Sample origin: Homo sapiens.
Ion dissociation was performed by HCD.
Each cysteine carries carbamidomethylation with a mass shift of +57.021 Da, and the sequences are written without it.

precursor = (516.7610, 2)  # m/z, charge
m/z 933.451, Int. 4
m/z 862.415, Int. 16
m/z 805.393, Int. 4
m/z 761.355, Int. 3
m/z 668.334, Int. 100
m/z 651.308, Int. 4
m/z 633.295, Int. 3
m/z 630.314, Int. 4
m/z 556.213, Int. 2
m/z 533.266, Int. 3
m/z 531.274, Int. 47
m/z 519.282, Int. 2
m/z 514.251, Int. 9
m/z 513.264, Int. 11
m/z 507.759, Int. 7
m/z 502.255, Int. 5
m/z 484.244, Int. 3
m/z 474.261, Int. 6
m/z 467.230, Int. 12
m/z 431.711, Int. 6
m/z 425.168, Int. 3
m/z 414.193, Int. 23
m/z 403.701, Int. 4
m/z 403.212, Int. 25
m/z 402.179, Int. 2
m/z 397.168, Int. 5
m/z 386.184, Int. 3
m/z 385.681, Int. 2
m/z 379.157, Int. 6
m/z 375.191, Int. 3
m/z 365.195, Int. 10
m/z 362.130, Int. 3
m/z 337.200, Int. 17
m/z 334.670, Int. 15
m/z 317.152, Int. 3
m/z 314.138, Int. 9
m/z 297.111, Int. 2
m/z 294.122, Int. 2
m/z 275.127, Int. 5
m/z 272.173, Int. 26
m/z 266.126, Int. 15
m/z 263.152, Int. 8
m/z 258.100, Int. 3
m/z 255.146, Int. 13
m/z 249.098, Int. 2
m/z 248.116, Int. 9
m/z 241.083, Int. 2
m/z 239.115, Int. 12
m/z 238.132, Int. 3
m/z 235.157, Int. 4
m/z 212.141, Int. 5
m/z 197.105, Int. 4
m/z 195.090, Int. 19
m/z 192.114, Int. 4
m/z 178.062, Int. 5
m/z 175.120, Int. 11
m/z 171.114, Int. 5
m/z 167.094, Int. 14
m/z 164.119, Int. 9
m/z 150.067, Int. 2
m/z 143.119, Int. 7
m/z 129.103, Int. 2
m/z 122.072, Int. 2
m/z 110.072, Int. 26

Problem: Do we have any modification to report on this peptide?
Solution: Nope.

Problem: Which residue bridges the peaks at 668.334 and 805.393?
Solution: Here the gap is 137.059, a match for histidine (H) with its residue mass of 137.059.

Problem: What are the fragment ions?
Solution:
  175.120 y1 +R
  272.173 y2 +P
  403.212 y3 +M
  531.274 y4 +Q
  668.334 y5 +H
  334.670 y5^2
  805.393 y6 +H
  862.415 y7 +G
  431.711 y7^2
  933.451 y8 +A
  467.230 y8^2
  171.114 b2 +VA
  365.195 b4 +GH
  502.255 b5 +H
  630.314 b6 +Q
  761.355 b7 +M
  255.146 y2-NH3
  386.184 y3-NH3
  513.264 y4-H2O
  514.251 y4-NH3
  651.308 y5-NH3
  484.244 b5-H2O
  143.119 a2
  337.200 a4
  474.261 a5
  507.759 parent-H2O^2
  167.094 internal-GH-CO
  195.090 internal-GH
  238.132 internal-HQ-CO
  266.126 internal-HQ
  275.127 internal-HH
  397.168 internal-HQM
  110.072 imm. H

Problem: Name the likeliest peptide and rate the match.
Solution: VAGHHQMPR (0.90)

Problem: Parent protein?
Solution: Protein transport protein Sec31A (SEC31A, O94979), residues 817 to 825.

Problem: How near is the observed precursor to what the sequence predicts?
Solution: The deviation from the calculated m/z of 516.7614 is -0.8 ppm.

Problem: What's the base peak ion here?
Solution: That's y5 at m/z 668.334, in other words the last 5 residues (HQMPR), charge 1+.